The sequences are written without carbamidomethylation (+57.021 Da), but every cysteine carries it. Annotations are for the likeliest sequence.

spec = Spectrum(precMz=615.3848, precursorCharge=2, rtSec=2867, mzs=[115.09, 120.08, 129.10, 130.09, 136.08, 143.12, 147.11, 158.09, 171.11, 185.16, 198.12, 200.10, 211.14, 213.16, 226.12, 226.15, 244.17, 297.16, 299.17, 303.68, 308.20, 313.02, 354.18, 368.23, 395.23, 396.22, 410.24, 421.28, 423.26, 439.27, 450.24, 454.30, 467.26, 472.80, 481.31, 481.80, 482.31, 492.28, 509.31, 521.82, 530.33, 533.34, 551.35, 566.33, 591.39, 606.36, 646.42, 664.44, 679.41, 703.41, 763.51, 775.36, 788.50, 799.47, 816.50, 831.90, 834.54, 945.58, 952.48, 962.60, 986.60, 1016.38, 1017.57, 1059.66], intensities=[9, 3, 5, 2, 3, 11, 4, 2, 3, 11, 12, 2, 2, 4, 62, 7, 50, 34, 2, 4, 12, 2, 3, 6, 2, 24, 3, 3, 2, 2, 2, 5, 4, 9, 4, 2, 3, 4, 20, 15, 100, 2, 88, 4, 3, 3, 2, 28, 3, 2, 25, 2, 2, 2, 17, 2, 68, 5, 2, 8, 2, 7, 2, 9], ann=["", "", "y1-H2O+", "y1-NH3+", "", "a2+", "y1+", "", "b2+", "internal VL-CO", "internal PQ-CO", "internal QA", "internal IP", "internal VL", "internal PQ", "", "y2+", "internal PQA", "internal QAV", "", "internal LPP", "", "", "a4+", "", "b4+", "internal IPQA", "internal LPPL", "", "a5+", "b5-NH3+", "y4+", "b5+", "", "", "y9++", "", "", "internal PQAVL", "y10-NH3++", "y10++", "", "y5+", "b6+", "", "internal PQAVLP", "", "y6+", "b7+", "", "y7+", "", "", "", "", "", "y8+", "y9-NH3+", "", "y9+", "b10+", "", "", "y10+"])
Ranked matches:
#1 GIPQAVLPPLPK, probability 0.99
Chemical formula: C59H100N14O14
Mass error: +0.6 ppm
Intensity explained: 86%
Bond coverage: 9 of 11
Taxon: Homo sapiens
Stretches of unproven order: G1-I2, P9-L10

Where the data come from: This one is from Homo sapiens. Fragmentation type: HCD.